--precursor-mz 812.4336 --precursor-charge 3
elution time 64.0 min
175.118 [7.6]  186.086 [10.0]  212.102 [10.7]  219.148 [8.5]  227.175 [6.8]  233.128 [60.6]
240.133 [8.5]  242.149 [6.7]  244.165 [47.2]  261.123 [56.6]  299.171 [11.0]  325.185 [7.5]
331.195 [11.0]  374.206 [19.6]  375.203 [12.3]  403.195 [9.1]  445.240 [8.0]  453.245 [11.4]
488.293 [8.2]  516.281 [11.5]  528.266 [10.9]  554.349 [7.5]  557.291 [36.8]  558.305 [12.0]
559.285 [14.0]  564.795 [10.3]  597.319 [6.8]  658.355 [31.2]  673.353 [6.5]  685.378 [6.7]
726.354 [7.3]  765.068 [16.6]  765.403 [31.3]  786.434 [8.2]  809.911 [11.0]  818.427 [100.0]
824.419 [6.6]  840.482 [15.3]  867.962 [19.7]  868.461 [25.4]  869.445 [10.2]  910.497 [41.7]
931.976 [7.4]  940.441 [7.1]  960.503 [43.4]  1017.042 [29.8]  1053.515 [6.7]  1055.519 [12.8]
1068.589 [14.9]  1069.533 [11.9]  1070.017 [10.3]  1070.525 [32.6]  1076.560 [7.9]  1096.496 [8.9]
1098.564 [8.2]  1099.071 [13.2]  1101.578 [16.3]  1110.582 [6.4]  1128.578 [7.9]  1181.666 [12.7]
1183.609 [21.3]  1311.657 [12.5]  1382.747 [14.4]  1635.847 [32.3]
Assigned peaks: y2 +PK 244.165 | y3 +S 331.195 | y5 +PE 557.291 | y8 +PQK 910.497 | y9 +C(+57.02) 1070.525 | y10 +I 1183.609 | y11 +Q 1311.657 | y14 +PNL 1635.847 | y14^2 818.427 | y15^2 +V 867.962 | y17^2 +GQ 960.503 | y18^2 +L 1017.042 | y19^2 +Y 1098.564 | y20^3 +P 765.068 | b3 +AAP 240.133 | b4 +Y 403.195 | b5 +L 516.281 | y14-NH3^2 809.911 | a4 375.203 | GQ internal 186.086 | PN internal 212.102 | PY-CO internal 233.128 | LQ internal 242.149 | PY internal 261.123 | LGQ internal 299.171 | QVP internal 325.185 | PYL internal 374.206 | APYL internal 445.240 | PNLQ internal 453.245 | PYLGQ internal 559.285 | PYLGQV internal 658.355 | PNLQIC(+57.02) internal 726.354 | y20^3 iso1 765.403 | y15^2 iso1 868.461 | y19^2 iso1 1099.071
Possible peptides:
* AAPYLGQVPNLQIC(+57.02)PQKPESPK - high
Elemental formula: C109H175N29O32S; Calculated mass: 2434.2679 Da; Precursor error: +4.6 ppm; Intensity explained: 75%; Bonds covered: 13 of 21; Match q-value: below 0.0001; Species: Nasonia vitripennis; Precursor neutral mass: 2434.279 Da; Order not fixed by the main ion series: G6-Q7, P9-L11, P15-K17, P18-E19, P21-K22

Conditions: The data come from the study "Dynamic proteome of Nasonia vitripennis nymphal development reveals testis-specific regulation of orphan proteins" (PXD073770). Sample origin: Nasonia vitripennis. Cleaved with trypsin. Instrument: Q Exactive HF.